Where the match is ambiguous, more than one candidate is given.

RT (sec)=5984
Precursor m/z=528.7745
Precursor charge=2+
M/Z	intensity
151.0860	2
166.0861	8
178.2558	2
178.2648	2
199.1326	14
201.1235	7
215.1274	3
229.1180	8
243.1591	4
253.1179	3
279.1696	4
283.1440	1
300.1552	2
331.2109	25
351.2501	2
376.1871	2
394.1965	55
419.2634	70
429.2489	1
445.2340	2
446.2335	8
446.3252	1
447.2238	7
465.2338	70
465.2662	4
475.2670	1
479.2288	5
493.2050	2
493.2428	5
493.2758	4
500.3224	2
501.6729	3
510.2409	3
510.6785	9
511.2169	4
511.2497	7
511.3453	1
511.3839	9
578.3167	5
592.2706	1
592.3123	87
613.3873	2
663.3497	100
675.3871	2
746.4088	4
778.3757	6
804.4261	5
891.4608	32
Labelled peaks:
166.09,y1+
201.12,int DL-CO
229.12,int DL
279.17,y2+
283.14,a2+
300.16,int IAD
376.19,y3-H2O+
394.20,y3+
447.22,y4-H2O+
465.23,y4+
479.23,b4+
578.32,y5+
592.31,b5+
663.35,b6+
746.41,y7+
778.38,b7+
891.46,b8+
Top hit: FYPAIADLF, firm
Chemical formula: C54H73N9O13
Share of listed intensity explained: 67%
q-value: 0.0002
Source protein: Endoplasmic reticulum protein SC65 (P3H4, Q92791)
Position in protein: 257-265
Organism: Homo sapiens
Stretches of unproven order: F1-Y2, P3-A4

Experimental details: The sample is from Homo sapiens. Recorded for this sample: material: brain tumor tissue; clinical group: medulloblastoma; extract: HLA class I immunoprecipitation (W6/32). No protease was added before measurement. Recorded with CID fragmentation (instrument: Orbitrap Fusion Lumos).